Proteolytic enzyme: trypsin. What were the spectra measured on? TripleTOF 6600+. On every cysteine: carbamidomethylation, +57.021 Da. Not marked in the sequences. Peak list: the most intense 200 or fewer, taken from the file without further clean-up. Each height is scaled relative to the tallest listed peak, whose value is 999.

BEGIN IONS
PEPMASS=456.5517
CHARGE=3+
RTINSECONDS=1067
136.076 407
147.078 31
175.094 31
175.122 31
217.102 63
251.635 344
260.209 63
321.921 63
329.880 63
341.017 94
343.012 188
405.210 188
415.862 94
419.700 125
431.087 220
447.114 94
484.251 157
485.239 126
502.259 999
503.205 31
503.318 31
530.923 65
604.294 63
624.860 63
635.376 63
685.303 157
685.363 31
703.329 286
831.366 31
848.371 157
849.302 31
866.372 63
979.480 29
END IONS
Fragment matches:
* 502.259 = y(4)
* 136.076 = imm. Y
* 251.635 = y(4)++
* 703.329 = b(6)
* 405.210 = y(3)
* 848.371 = b(7)-H2O
* 484.251 = y(4)-H2O
* 685.303 = b(6)-H2O
* 485.239 = y(4)-NH3
* 866.372 = b(7)
* 175.122 = y(1)
* 503.205 = int. HFMS
Likeliest peptide: SIHFMSYPTER (confidence 0.90)
Chemical formula: C61H90N16O18S
Explained intensity: 66%
Bond coverage: 4 of 10
Observed mass: 1366.633 Da
Stretches of unproven order: S1-S6, T9-E10